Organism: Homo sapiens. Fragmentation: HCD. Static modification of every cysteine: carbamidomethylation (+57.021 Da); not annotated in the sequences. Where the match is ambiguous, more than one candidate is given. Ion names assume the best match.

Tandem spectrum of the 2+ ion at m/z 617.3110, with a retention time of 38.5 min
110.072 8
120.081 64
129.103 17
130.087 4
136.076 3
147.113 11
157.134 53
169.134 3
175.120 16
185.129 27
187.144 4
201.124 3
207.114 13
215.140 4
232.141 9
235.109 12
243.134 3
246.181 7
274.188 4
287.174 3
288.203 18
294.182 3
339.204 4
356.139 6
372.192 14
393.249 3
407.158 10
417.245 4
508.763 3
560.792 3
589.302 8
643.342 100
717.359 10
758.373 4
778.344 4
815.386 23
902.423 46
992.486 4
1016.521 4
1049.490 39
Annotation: 175.120 y1, 288.203 y2, 417.245 y3, 643.342 y5, 758.373 y6, 815.386 y7, 902.423 y8, 1049.490 y9, 185.129 b2, 157.134 a2, 207.114 internal FS-CO, 215.140 internal EI-CO, 235.109 internal FS, 243.134 internal EI, 407.158 internal FSGD, 120.081 imm F
Suggested sequence: AIFSGDPEEIR [confident, 99%]
Mods: none; Calculated mass: 1232.6037 Da; Precursor mass error: +3.0 ppm; Backbone bonds with an ion: 8 of 10; Protein match: Serine/threonine-protein phosphatase 6 regulatory ankyrin repeat subunit B (ANKRD44, Q8N8A2); Protein positions: 15-25; Neutral mass: 1232.607 Da; Stretches of unproven order: A1-I2, P7-E8